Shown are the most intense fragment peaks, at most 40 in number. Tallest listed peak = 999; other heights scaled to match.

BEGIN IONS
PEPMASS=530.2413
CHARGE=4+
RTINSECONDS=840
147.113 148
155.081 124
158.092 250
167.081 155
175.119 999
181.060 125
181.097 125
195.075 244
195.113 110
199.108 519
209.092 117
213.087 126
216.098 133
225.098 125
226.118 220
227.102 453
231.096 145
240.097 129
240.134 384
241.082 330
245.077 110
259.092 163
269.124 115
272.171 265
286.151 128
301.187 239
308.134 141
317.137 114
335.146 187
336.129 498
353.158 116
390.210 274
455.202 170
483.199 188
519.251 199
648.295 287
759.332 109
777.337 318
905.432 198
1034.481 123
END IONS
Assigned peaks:
y1-NH3: 158.092
y1: 175.119
int(EP-CO): 199.108
int(EP-H2O): 209.092
b2: 216.098
int(SH): 225.098
int(EP): 227.102
int(EQ(deam)-CO): 231.096
int(EQ(deam)-H2O): 241.082
int(EQ(deam)): 259.092
y2-NH3: 286.151
b3-H2O: 335.146
b3-NH3: 336.129
b3: 353.158
y3: 390.210
b4-NH3: 483.199
y4: 519.251
y5: 648.295
y6-H2O: 759.332
y6: 777.337
y7: 905.432
y8: 1034.481
Top hit: QSHFASAEPEQ(deam)KEEESQR
Match confidence: moderate, 65%
Other possibilities: QSHFASAEPEQKEEESQR picked at isotope +1 (very weak, 25%)
Precursor neutral mass: 2116.936 Da

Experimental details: enzyme=trypsin. Note that fragmentation was by HCD.